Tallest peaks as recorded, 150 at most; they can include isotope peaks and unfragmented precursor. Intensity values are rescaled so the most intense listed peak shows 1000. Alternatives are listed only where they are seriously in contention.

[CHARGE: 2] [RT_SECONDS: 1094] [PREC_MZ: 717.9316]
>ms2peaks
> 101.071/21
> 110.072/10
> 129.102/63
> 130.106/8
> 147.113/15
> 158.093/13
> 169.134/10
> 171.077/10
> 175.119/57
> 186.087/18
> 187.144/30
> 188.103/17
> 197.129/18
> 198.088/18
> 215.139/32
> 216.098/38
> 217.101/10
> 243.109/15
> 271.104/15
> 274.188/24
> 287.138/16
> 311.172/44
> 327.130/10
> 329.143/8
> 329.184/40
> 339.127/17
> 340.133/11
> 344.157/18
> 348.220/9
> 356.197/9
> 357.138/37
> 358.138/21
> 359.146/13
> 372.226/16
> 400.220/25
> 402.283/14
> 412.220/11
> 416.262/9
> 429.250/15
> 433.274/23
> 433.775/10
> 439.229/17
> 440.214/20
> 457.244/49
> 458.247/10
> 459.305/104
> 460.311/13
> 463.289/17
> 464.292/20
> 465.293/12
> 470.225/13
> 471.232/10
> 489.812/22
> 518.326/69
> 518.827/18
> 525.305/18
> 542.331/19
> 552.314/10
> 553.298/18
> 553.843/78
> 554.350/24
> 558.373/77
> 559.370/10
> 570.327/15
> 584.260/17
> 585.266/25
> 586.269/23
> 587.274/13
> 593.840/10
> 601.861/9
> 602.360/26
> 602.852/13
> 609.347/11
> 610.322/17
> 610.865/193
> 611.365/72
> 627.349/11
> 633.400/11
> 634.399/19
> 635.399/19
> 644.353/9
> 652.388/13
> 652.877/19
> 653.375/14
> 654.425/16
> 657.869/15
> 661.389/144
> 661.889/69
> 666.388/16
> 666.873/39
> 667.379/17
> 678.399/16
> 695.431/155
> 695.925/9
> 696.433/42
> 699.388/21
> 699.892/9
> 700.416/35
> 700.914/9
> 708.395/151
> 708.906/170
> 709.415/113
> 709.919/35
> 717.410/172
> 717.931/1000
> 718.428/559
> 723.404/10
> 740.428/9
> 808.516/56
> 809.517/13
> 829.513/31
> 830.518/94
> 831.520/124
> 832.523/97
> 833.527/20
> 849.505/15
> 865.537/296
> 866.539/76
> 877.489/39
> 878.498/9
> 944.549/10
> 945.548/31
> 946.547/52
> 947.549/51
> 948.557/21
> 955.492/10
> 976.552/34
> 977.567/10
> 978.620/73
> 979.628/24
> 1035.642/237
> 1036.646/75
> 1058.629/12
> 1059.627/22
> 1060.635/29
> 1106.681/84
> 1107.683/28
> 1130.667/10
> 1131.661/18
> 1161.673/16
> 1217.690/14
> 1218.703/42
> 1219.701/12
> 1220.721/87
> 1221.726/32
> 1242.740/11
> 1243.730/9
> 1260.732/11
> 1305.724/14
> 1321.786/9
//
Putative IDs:
1. LTNAGLGLHVGKVR (99%)
Modifications: none
Elemental formula: C63H111N21O17
Monoisotopic mass: 1433.8467 Da
Error: +1.4 ppm
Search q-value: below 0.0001
Protein: ErfK/YbiS/YcfS/YnhG family protein (Amuc_0820, B2UQB8)
Residues: 173-186
Taxon: Akkermansia muciniphila
Measured neutral mass: 1433.849 Da
Assigned peaks: 175.119 y1, 274.188 y2, 402.283 y3, 459.305 y4, 558.373 y5, 695.431 y6, 808.516 y7, 865.537 y8, 433.274 y8++, 978.620 y9, 489.812 y9++, 1035.642 y10, 518.326 y10++, 1106.681 y11, 553.843 y11++, 1220.721 y12, 610.865 y12++, 661.389 y13++, 215.139 b2, 329.184 b3, 400.220 b4, 457.244 b5, 570.327 b6, 627.349 b7, 740.428 b8, 877.489 b9, 976.552 b10, 1161.673 b12, 1260.732 b13, 158.093 y1-NH3, 678.399 y6-NH3, 652.388 y13-H2O++, 652.877 y13-NH3++, 197.129 b2-H2O, 311.172 b3-H2O, 439.229 b5-H2O, 440.214 b5-NH3, 552.314 b6-H2O, 553.298 b6-NH3, 610.322 b7-NH3, 723.404 b8-NH3, 1242.740 b13-H2O, 187.144 a2, 372.226 a4, 542.331 a6, 948.557 a10, 717.931 p++, 186.087 int(NA), 188.103 int(TN-CO), 198.088 int(TN-H2O), 216.098 int(TN), 243.109 int(NAG), 287.138 int(TNA), 344.157 int(TNAG), 110.072 imm. H, 217.101 int(TN) isotope, 433.775 y8++ isotope, 458.247 b5 isotope, 460.311 y4 isotope, 518.827 y10++ isotope, 554.350 y11++ isotope, 611.365 y12++ isotope, 653.375 y13-NH3++ isotope, 661.889 y13++ isotope, 696.433 y6 isotope, 718.428 p++ isotope, 809.517 y7 isotope, 866.539 y8 isotope, 878.498 b9 isotope, 979.628 y9 isotope, 1036.646 y10 isotope, 1107.683 y11 isotope, 1221.726 y12 isotope

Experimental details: The sample analysed here came from Akkermansia muciniphila ATCC BAA-835. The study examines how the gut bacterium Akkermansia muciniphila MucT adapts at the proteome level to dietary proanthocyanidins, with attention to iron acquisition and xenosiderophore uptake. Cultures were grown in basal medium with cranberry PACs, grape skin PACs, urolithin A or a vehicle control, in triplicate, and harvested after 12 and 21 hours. Conditions of this sample: strain: MucT (ATCC BAA-835); material: cells; medium: basal medium; treatment: vehicle control; time: 12 h. The proteins were cleaved with trypsin. Spectra were recorded on Orbitrap Exploris 480 using HCD fragmentation.